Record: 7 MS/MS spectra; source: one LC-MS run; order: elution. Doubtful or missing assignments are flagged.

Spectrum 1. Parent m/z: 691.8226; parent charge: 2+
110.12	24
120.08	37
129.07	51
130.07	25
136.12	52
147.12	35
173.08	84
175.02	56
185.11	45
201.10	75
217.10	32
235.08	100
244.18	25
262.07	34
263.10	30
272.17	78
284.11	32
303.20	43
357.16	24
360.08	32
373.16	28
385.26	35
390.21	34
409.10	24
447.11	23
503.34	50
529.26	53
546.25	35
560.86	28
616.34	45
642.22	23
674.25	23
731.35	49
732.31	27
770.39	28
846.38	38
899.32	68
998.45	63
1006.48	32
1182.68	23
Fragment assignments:
y1 +K: 147.12
y2 +R: 303.20
y3 +S: 390.21
y4 +I: 503.34
y5 +I: 616.34
y6 +D: 731.35
y7 +D: 846.38
y8 +C(cam): 1006.48
y9++ +N: 560.86
y1-H2O: 129.07
y3-NH3: 373.16
y6-H2O++: 357.16
b3-NH3: 360.08
a2: 235.08
imm. F: 120.08
y6 iso1: 732.31
Match: DFNC(cam)DDIISRK
P(correct): 99%
Precursor mass error: +0.7 ppm
Bond coverage: 9 of 10
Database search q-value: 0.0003
Measured neutral mass: 1381.631 Da
Order not fixed by the main ion series: D1-F2

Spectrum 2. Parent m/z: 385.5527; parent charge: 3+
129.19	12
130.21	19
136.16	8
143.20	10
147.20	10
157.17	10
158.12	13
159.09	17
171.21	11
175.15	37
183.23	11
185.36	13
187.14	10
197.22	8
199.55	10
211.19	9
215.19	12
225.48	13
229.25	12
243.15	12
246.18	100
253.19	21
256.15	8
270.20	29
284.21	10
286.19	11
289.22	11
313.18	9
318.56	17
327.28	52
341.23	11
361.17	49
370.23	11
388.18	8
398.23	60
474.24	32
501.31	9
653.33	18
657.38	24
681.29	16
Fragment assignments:
y1 +R: 175.15
y2 +A: 246.18
y3 +D: 361.17
y4 +I: 474.24
b2 +LR: 270.20
b3 +Q: 398.23
b5 +PW: 681.29
b5++: 341.23
y1-NH3: 158.12
b2-NH3: 253.19
a3 or y6-H2O++: 370.23
imm. W: 159.09
Match: LRQPWIDAR
P(correct): 99%
Precursor mass error: +0.6 ppm
Bond coverage: 6 of 8
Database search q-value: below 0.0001
Measured neutral mass: 1153.636 Da
Order not fixed by the main ion series: L1-R2, P4-W5

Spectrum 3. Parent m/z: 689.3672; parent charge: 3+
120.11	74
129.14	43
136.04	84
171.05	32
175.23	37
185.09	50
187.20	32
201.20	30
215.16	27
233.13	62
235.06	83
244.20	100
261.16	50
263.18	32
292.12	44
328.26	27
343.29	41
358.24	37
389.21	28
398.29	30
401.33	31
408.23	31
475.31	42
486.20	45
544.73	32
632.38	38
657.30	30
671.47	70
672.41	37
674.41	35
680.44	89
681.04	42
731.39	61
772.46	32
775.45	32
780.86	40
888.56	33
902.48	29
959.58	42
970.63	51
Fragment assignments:
y1 +R: 175.23
y4 +KTA: 475.31
y7 +NSV: 775.45
y8 +L: 888.56
y10++ +TV: 544.73
y13++ +SGD: 674.41
y14++ +N: 731.39
y15++ +V: 780.86
b2 +VY: 263.18
b4-H2O: 389.21
a2: 235.06
imm. Y: 136.04
Match: VYSGVVNSGDTVLNSVKTAR
P(correct): 90%
Precursor mass error: -0.3 ppm
Bond coverage: 9 of 19
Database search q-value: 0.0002
Measured neutral mass: 2065.080 Da
Order not fixed by the main ion series: V1-Y2, S3-V5, S8-D10, T11-V12, N14-V16, K17-A19

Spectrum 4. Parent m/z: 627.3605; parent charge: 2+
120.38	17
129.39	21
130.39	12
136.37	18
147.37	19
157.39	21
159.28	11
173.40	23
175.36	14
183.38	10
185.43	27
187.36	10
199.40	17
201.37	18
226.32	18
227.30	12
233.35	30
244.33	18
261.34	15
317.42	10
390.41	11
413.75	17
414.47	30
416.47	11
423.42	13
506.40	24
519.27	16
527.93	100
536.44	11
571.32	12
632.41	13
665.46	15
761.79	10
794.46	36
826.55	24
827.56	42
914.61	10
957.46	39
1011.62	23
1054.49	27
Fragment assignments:
y1 +K: 147.37
y3 +LG: 317.42
y4 +V: 416.47
y8: 826.55
b2 +EN: 244.33
y1-H2O: 129.39
y2-NH3: 187.36
b2-H2O: 226.32
Match: ENPSPLTVVLGK
P(correct): 90%
Precursor mass error: +3.0 ppm
Bond coverage: 5 of 11
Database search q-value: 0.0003
Measured neutral mass: 1252.706 Da
Order not fixed by the main ion series: E1-N2, P3-S4, P5-V8, L10-G11

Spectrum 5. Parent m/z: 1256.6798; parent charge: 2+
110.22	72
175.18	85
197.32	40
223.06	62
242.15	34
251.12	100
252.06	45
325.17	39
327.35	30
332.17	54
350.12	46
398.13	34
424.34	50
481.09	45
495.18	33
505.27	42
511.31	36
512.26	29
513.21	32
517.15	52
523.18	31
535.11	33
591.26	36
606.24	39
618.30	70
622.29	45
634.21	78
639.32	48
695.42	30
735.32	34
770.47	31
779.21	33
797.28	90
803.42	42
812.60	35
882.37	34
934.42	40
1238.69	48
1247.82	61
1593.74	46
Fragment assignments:
y1 +R: 175.18
y16++: 882.37
b2 +QI: 242.15
b5-H2O: 618.30
b7-NH3: 803.42
parent-H2O++: 1247.82
imm. H: 110.22
Match: QIEQHLAALTDNLQQHSLLIAR
P(correct): 60%
Other contenders: HLVYSTSMPPAQAQALSASLAVIR selected as M+1 - 5%
Measured neutral mass: 2511.345 Da

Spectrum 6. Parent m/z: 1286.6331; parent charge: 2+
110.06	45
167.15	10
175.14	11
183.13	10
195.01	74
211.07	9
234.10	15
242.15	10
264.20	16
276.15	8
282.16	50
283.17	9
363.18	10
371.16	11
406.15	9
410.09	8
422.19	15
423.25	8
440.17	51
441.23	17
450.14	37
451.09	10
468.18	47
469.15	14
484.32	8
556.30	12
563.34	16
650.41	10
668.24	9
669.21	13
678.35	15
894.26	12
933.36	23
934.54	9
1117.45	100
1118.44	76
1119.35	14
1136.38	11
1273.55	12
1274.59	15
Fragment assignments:
y1 +R: 175.14
y2 +T: 276.15
y3 +S: 363.18
y4 +S: 450.14
y5 +I: 563.34
y8 +PC(cam)I: 933.36
y10 +PS: 1117.45
y12 +GV: 1273.55
b2 +HG: 195.01
b3 +S: 282.16
b4 +W: 468.18
b6 +PL: 678.35
b8 +SE: 894.26
b10 +EL: 1136.38
b3-H2O: 264.20
a2: 167.15
a4: 440.17
a6 or b11++: 650.41
y4 iso1: 451.09
b4 iso1: 469.15
y8 iso1: 934.54
y10 iso1: 1118.44
Match: HGSWPLSEELYGVPSPC(cam)IISSTR
P(correct): 99%
Precursor mass error: +3.4 ppm
Bond coverage: 14 of 22
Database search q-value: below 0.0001
Measured neutral mass: 2571.252 Da
Order not fixed by the main ion series: H1-G2, P5-L6, S7-E8, E9-L10, G12-V13, P14-S15, P16-I18

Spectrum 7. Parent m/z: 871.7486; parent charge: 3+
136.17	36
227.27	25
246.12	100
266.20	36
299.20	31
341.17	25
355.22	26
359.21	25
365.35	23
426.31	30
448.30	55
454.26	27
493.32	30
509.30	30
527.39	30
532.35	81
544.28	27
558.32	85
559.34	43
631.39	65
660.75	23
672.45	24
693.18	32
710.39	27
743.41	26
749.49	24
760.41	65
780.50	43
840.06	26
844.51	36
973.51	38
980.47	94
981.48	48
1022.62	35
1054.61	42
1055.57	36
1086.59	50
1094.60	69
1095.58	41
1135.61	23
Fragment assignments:
y6: 532.35
y7 +V: 631.39
y8 +E: 760.41
y10 +GY: 980.47
y11 +N: 1094.60
b6: 527.39
y8-NH3: 743.41
b6-H2O: 509.30
imm. Y: 136.17
y10 iso1: 981.48
y11 iso1: 1095.58
Match: TAPEGAVANAYDM(ox)VINGYEVGGGSVR
P(correct): 60%
Measured neutral mass: 2612.224 Da

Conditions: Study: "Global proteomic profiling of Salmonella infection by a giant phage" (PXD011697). The sample analysed here came from Salmonella phage SPN3US. Conditions of this sample: material: cells; medium: M9CA medium with glucose. Proteins were digested with trypsin. Acquisition instrument: Orbitrap Fusion Lumos. Fragment masses are of low resolution, good to about 0.5 m/z.